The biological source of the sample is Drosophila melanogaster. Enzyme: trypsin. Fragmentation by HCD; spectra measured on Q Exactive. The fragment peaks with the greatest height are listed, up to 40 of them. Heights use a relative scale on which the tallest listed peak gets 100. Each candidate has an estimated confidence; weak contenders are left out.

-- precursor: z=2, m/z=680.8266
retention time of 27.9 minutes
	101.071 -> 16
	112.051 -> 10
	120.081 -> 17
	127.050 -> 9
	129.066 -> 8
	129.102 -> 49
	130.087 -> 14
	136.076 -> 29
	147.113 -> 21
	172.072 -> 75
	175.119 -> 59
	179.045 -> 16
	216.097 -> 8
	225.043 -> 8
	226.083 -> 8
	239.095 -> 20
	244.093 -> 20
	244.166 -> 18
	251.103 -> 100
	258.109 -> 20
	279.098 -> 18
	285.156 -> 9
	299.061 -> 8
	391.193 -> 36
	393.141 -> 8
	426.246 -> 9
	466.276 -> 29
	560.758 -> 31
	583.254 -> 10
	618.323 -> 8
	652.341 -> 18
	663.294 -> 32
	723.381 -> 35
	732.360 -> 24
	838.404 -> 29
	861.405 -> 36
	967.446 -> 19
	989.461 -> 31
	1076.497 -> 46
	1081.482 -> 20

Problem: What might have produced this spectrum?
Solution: GNLSQENNISER
Conf.: almost certain

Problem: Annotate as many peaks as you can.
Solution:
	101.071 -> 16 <immonium Q>
	112.051 -> 10 <?>
	120.081 -> 17 <?>
	127.050 -> 9 <?>
	129.066 -> 8 <?>
	129.102 -> 49 <?>
	130.087 -> 14 <?>
	136.076 -> 29 <?>
	147.113 -> 21 <?>
	172.072 -> 75 <b2>
	175.119 -> 59 <y1>
	179.045 -> 16 <?>
	216.097 -> 8 <?>
	225.043 -> 8 <?>
	226.083 -> 8 <?>
	239.095 -> 20 <?>
	244.093 -> 20 <?>
	244.166 -> 18 <?>
	251.103 -> 100 <?>
	258.109 -> 20 <?>
	279.098 -> 18 <?>
	285.156 -> 9 <b3>
	299.061 -> 8 <?>
	391.193 -> 36 <y3>
	393.141 -> 8 <?>
	426.246 -> 9 <?>
	466.276 -> 29 <?>
	560.758 -> 31 <?>
	583.254 -> 10 <?>
	618.323 -> 8 <y5>
	652.341 -> 18 <?>
	663.294 -> 32 <?>
	723.381 -> 35 <?>
	732.360 -> 24 <y6>
	838.404 -> 29 <?>
	861.405 -> 36 <y7>
	967.446 -> 19 <?>
	989.461 -> 31 <y8>
	1076.497 -> 46 <y9>
	1081.482 -> 20 <?>

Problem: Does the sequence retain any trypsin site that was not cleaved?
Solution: None were missed.

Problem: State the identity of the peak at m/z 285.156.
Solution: m/z 285.156 is due to b3, that is, the first 3 residues (GNL), charge 1+.

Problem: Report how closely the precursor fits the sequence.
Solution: The mass error is +0.6 ppm, as the calculated m/z is 680.8262.